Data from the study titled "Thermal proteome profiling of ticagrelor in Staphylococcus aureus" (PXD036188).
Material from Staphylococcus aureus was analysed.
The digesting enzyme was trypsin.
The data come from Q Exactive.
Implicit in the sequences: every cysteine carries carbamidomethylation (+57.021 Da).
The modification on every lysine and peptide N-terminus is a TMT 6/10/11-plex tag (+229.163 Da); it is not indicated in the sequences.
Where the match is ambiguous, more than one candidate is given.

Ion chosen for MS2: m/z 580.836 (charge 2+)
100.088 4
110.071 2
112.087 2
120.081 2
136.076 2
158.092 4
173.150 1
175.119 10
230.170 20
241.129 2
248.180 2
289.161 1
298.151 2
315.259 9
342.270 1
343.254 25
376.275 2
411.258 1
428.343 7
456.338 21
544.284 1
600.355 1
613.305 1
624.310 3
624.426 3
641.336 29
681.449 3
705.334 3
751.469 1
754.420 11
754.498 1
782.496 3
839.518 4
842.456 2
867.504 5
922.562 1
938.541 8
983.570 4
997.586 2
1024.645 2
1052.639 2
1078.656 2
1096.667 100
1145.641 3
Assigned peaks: 175.119 (y1 +R), 705.334 (y7), 343.254 (b1 +L), 456.338 (b2 +I), 624.426 (b4 +PA), 681.449 (b5 +G), 782.496 (b6 +T), 839.518 (b7 +G), 158.092 (y1-NH3), 544.284 (y6-CH4SO), 641.336 (y7-CH4SO), 754.420 (y8-CH4SO), 315.259 (a1), 428.343 (a2), 754.498 (a6), 112.087 (Imm-R-NH3), 230.170 (whole tag)
Rank 1: LIPAGTGM(+15.99)R
Probability correct: 0.99
Bond coverage: 7 of 8 | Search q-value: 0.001 | Source protein: DNA-directed RNA polymerase subunit beta' (rpoC, P60284) | Protein positions: 1174-1182 | Taxon: Staphylococcus aureus | Precursor neutral mass: 1159.657 Da